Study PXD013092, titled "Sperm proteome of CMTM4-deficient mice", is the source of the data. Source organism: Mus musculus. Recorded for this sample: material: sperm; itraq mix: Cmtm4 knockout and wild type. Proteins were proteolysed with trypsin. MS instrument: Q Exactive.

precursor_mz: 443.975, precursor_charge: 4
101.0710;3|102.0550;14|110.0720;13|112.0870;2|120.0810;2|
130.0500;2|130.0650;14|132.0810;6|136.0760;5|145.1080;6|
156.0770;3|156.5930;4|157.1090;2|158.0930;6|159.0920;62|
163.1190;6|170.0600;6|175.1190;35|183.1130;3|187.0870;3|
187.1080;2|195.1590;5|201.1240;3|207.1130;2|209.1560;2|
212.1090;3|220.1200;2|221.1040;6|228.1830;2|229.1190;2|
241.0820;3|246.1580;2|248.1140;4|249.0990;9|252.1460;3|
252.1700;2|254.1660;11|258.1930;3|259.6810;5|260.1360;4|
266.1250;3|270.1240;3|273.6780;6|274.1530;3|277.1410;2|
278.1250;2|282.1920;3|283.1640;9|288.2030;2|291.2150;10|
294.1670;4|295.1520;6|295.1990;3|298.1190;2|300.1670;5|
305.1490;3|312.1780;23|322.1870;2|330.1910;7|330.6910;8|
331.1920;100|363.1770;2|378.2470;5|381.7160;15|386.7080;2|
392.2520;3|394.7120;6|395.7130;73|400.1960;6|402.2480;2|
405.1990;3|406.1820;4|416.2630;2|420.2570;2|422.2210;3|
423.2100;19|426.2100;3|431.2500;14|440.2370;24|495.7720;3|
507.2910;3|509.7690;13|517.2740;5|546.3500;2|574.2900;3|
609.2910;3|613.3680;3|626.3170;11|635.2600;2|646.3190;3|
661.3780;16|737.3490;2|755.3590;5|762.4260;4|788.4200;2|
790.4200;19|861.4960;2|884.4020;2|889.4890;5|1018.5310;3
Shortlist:
1) [+144.1021]-K[+144.1021]EDEVEEWQHR | near certain
Modifications: an iTRAQ 4-plex tag on the N-terminus and an iTRAQ 4-plex tag on K1; Calculated mass: 1771.8733 Da; Explained intensity: 66%; Bond coverage: 10 of 10; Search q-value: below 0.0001; Protein: Ezrin (Ezr, P26040); Organism: Mus musculus; Precursor neutral mass: 1771.871 Da
Peak identities:
ion	m/z
y1	175.12
y2	312.18
y2^2+	156.59
y3	440.24
y4	626.32
y5	755.36
y6	884.40
b1^2+	209.16
b2	546.35
b2^2+	273.68
b3	661.38
b3^2+	331.19
b4	790.42
b4^2+	395.71
b5	889.49
b6	1018.53
b6^2+	509.77
b7^2+	574.29
y1-H2O	157.11
y1-NH3	158.09
y2-H2O	294.17
y2-NH3	295.15
y3-NH3	423.21
y3-NH3^2+	212.11
y4-NH3	609.29
y4-NH3^2+	305.15
y5-H2O	737.35
b3-H2O^2+	322.19
b4-H2O^2+	386.71
a4	762.43
a5	861.50
int. EV-CO	201.12
int. EV	229.12
int. QH	266.13
immonium Q	101.07
immonium E	102.06
immonium H	110.07
immonium R-NH3	112.09
immonium W	159.09
cleaved tag	145.11